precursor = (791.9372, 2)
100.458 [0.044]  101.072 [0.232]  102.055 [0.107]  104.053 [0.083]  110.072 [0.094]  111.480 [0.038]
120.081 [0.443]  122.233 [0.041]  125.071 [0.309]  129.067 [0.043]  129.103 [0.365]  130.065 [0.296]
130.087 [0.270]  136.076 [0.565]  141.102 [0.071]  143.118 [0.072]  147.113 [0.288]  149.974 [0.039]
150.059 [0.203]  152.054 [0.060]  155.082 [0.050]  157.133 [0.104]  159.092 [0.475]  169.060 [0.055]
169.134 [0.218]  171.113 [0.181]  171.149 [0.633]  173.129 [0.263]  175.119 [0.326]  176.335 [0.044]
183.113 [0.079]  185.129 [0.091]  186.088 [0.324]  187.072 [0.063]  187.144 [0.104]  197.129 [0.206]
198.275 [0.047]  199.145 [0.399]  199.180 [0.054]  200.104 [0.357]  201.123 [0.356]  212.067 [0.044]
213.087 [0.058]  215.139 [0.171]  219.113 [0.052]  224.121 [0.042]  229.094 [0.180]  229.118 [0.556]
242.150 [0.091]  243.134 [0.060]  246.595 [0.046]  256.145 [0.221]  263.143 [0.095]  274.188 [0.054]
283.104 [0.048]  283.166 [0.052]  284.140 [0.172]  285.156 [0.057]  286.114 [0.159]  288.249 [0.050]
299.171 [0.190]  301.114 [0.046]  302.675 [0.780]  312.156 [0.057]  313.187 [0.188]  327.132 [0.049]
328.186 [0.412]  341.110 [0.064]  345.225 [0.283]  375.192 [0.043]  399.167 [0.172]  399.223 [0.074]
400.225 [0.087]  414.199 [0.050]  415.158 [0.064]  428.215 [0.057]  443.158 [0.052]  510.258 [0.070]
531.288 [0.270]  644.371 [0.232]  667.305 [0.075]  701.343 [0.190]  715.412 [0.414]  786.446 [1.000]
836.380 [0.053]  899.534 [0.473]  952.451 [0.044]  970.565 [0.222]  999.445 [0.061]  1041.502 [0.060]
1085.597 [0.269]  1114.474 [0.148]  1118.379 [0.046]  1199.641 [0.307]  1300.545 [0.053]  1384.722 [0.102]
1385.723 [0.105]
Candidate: VVGQNDAIAAIADAVR - almost certain, 99%
PTMs: none
Calculated monoisotopic mass: 1581.8475 Da
Error: +7.8 ppm
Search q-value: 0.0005
Residues the ladder does not order: G3-Q4, A12-D13
Fragment assignments:
| m/z | ion |
|---|---|
| 175.12 | y1 |
| 274.19 | y2 |
| 345.23 | y3 |
| 531.29 | y5 |
| 644.37 | y6 |
| 715.41 | y7 |
| 786.45 | y8 |
| 899.53 | y9 |
| 970.57 | y10 |
| 1085.60 | y11 |
| 1199.64 | y12 |
| 1384.72 | y14 |
| 199.15 | b2 |
| 667.31 | b7-NH3 |
| 171.15 | a2 |
| 285.16 | int VGQ |
| 301.11 | int NDA |
| 414.20 | int NDAI |
| 415.16 | int GQND |
| 101.07 | imm Q |
| 1385.72 | y14 isotope |

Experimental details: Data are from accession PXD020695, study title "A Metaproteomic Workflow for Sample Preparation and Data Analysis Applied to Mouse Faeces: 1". The proteins had been digested by trypsin. Spectra were recorded on Q Exactive HF using HCD fragmentation.